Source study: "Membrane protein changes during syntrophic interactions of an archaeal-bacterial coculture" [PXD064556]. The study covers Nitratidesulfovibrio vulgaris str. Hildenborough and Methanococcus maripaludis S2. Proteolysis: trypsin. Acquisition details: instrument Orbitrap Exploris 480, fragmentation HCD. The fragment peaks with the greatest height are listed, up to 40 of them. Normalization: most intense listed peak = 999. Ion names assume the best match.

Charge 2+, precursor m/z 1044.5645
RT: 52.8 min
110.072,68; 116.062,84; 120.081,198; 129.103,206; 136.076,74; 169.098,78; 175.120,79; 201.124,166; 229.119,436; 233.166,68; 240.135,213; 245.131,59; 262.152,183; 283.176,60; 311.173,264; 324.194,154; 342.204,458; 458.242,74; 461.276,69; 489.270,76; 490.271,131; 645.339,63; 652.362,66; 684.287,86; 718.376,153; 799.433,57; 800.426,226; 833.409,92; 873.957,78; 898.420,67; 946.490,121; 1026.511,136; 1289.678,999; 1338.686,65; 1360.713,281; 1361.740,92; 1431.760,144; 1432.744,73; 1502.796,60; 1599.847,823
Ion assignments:
* 175.120 = y_1 +R
* 262.152 = y_2 +S
* 490.271 = y_4 +LD
* 718.376 = y_6 +ID
* 833.409 = y_7 +D
* 946.490 = y_8 +L
* 1289.678 = y_11 +PFV
* 645.339 = y_11²⁺
* 1360.713 = y_12 +A
* 1431.760 = y_13 +A
* 1502.796 = y_14 +A
* 1599.847 = y_15 +P
* 800.426 = y_15²⁺
* 873.957 = y_16²⁺ +F
* 229.119 = b_2 +EV
* 342.204 = b_3 +L
* 489.270 = b_4 +F
* 799.433 = b_8
* 324.194 = b_3-H2O
* 201.124 = a_2
* 461.276 = a_4
* 169.098 = internal PA
* 240.135 = internal PAA
* 245.131 = internal FP
* 311.173 = internal PAAA
* 120.081 = imm(F)
Top candidate: EVLFPAAAPFVLDIDLDSR, probability 0.99
Calculated mass: 2087.0939 Da; Precursor mass error: +9.8 ppm; Matched intensity: 82%; Protein: Ribosome maturation factor RimM (rimM, Q72DU2); Organism: Nitratidesulfovibrio vulgaris